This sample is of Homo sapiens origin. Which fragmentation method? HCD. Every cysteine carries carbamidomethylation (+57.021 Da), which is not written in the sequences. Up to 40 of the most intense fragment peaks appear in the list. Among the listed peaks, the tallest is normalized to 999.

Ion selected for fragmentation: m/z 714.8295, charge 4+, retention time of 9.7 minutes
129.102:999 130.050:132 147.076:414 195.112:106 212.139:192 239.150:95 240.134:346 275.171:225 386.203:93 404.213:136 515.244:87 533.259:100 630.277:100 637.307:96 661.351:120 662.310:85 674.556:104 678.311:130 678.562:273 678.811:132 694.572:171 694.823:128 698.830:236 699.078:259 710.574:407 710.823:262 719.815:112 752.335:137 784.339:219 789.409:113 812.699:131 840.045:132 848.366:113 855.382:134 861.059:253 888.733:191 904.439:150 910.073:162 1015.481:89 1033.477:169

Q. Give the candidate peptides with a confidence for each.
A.
1) KM[+15.9949]ASEREGSGSSGTGEQKEDQKEEKQ [0.99]

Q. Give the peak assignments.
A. y1-NH3+ 130.05, y1+ 147.08, b2-CH4SO+ 212.14, y2+ 275.17, y3-H2O+ 386.20, y3+ 404.21, y4-H2O+ 515.24, y4+ 533.26, y5+ 661.35, parent-CH4SO++++ 698.83, parent-CH4SO++++ isotope 699.08, parent-NH3++++ 710.57, parent-NH3++++ isotope 710.82, b15++ 719.82, b16++ 784.34, y6+ 789.41, b17++ 848.37, y24+++ 861.06, y7+ 904.44, y25+++ 910.07, y8+ 1033.48

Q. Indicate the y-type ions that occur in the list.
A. y1, y2, y3, y4, y5, y6, y7, y8, y24 and y25.

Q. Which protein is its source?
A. Stress-70 protein, mitochondrial (HSPA9, P38646), residues 654 to 679.

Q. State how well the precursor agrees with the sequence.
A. Calculated m/z: 714.8283; error: +1.7 ppm.